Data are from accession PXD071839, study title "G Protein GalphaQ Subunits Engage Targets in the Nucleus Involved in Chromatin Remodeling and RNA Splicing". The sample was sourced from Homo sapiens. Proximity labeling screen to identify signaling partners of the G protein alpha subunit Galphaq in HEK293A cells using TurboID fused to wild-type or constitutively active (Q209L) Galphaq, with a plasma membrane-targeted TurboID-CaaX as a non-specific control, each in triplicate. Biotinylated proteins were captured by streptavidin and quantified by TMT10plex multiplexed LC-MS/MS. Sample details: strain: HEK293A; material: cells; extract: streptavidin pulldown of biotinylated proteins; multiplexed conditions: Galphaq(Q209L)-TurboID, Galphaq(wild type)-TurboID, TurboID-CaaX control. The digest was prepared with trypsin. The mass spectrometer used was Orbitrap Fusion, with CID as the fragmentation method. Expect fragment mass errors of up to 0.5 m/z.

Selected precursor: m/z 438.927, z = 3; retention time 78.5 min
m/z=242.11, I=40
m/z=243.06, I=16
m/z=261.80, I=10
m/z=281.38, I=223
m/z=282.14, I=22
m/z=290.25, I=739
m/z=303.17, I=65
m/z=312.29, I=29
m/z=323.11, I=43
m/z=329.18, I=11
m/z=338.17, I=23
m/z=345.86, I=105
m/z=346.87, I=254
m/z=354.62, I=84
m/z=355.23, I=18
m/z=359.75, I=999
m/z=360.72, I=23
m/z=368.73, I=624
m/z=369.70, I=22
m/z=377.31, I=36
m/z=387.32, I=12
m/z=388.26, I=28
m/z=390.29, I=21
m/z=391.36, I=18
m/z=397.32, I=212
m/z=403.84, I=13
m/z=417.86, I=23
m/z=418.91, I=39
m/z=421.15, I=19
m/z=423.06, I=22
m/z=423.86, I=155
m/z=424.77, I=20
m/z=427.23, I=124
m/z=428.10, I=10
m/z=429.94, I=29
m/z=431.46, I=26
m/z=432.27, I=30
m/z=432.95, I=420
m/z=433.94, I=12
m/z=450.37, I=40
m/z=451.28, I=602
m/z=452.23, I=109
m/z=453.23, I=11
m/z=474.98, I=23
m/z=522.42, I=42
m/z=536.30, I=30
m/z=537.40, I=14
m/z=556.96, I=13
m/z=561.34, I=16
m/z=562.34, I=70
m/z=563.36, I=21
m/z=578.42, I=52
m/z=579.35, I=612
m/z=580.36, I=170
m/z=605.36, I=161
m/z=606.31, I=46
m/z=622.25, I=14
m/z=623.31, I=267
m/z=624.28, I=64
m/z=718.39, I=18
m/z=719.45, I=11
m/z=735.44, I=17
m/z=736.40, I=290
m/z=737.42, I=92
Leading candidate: (tmtpro)-TGC(cam)IGAK(tmtpro)
Match confidence: 0.99
PTMs: a TMTpro tag on the N-terminus, carbamidomethylation on C3 and a TMTpro tag on K7
Matched intensity: 75%
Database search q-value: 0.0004
Organism: Homo sapiens
Neutral mass: 1313.759 Da
Ion assignments: y1 451.28; y2 522.42; y3 579.35; y3++ 290.25; y4++ 346.87; y5++ 427.23; b3 623.31; b4 736.40; b4++ 368.73; b5++ 397.32; b3-H2O 605.36; b4-H2O++ 359.75; b6-H2O++ 423.86; y1 iso1 452.23; y3 iso1 580.36; b3-H2O iso1 606.31; b3 iso1 624.28; b4 iso1 737.42